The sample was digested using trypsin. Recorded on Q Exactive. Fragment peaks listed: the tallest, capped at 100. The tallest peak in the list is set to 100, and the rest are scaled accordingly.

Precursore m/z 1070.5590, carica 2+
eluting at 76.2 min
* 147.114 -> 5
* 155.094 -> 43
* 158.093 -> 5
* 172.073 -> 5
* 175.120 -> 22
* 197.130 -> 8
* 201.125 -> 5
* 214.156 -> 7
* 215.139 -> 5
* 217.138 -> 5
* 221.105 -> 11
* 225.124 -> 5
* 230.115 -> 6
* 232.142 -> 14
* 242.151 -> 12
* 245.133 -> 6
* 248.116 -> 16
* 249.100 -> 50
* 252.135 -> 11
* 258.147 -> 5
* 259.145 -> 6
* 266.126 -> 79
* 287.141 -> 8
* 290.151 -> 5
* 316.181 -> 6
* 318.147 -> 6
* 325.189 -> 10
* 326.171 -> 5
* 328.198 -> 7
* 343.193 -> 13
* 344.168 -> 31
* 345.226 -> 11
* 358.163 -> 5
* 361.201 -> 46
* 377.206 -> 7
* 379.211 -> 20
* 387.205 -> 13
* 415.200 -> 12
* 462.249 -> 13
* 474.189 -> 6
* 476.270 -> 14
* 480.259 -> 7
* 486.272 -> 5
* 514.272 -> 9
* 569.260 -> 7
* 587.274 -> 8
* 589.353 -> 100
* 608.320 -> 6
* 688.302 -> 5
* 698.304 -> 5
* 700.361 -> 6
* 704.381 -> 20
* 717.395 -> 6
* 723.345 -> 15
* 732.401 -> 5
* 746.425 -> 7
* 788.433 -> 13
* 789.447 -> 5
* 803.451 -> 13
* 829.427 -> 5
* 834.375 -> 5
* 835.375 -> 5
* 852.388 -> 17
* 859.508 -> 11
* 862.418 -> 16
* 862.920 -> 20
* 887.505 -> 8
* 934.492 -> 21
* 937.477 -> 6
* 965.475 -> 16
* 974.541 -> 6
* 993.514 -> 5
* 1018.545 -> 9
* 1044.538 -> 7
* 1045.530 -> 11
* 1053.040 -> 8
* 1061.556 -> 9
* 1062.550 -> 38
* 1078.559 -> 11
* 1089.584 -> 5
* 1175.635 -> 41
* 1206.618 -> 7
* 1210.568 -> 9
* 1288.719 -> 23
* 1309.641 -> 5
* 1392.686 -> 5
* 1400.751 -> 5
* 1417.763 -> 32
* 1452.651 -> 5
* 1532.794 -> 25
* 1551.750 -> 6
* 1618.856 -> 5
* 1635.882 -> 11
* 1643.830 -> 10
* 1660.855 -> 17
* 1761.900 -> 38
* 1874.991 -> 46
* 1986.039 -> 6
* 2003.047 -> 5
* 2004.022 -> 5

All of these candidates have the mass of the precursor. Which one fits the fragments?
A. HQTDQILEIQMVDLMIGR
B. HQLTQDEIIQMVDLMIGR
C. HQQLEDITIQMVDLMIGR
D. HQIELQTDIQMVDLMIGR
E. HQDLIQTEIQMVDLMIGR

B = HQLTQDEIIQMVDLMIGR. Matching the b and y ions to the spectrum gives 19 for A, 27 for B, 17 for C, 19 for D and 17 for E.

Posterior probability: 99%
Peak assignments: {"y(1)-NH3": 158.093, "y(1)": 175.120, "int(LT-H2O)": 197.130, "int(QL-CO)": 214.156, "int(LT)": 215.139, "int(LM-CO)": 217.138, "int(TQ)": 230.115, "y(2)": 232.142, "int(QL)": 242.151, "int(LM)": 245.133, "b(2)-H2O": 248.116, "b(2)-NH3": 249.100, "b(2)": 266.126, "y(3)-NH3": 328.198, "y(3)": 345.226, "int(DEI)": 358.163, "b(3)-H2O": 361.201, "b(3)": 379.211, "b(4)-H2O": 462.249, "int(TQDE)": 474.189, "y(4)": 476.270, "b(4)": 480.259, "y(5)": 589.353, "b(5)": 608.320, "y(6)": 704.381, "b(6)": 723.345, "y(7)": 803.451, "b(7)-H2O": 834.375, "b(7)-H2O M+1": 835.375, "b(7)": 852.388, "y(8)": 934.492, "a(8)": 937.477, "b(8)": 965.475, "y(17)-NH3^2": 993.514, "y(9)-H2O": 1044.538, "y(9)-NH3": 1045.530, "parent-H2O^2": 1061.556, "y(9)": 1062.550, "b(9)": 1078.559, "y(10)": 1175.635, "b(10)": 1206.618, "y(11)": 1288.719, "y(12)": 1417.763, "y(13)": 1532.794, "b(13)": 1551.750, "y(14)-NH3": 1643.830, "y(14)": 1660.855, "y(15)": 1761.900, "y(16)": 1874.991, "y(17)": 2003.047}